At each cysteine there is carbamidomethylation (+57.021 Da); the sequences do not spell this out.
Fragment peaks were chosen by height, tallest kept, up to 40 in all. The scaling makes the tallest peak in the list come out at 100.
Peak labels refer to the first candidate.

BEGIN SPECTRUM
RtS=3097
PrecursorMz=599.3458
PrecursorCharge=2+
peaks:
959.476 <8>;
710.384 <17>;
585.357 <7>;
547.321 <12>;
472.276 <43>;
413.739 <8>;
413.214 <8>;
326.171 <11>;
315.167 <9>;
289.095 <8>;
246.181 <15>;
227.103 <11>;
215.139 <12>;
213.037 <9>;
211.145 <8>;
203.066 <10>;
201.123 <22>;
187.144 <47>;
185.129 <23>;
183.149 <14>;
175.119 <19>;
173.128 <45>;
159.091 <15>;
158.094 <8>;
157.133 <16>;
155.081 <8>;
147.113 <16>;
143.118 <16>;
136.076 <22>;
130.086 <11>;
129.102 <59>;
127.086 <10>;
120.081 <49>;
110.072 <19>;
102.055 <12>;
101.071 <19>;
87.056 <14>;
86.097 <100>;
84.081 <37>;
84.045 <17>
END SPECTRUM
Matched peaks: 147.11: y1 +K, 246.18: y2 +V, 472.28: y4 +PE, 585.36: y5 +I, 201.12: b2 +SL, 315.17: b3 +N, 129.10: y1-H2O, 130.09: y1-NH3, 547.32: y10-NH3++, 173.13: a2, 326.17: int PEV, 413.21: int NAQV, 84.05: imm(E-H2O), 84.08: imm(K-NH3), 86.10: imm(L/I), 87.06: imm(N), 101.07: imm(Q), 102.06: imm(E)
Peptide call: SLNAQVIPEVK [high, 99%]
Calculated monoisotopic mass: 1196.6765 Da | Error: +0.5 ppm | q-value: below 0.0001

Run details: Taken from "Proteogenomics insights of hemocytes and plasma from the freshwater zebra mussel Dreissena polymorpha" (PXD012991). Sample: Dreissena polymorpha. Peptides were produced with trypsin as the protease. Spectra from Q Exactive.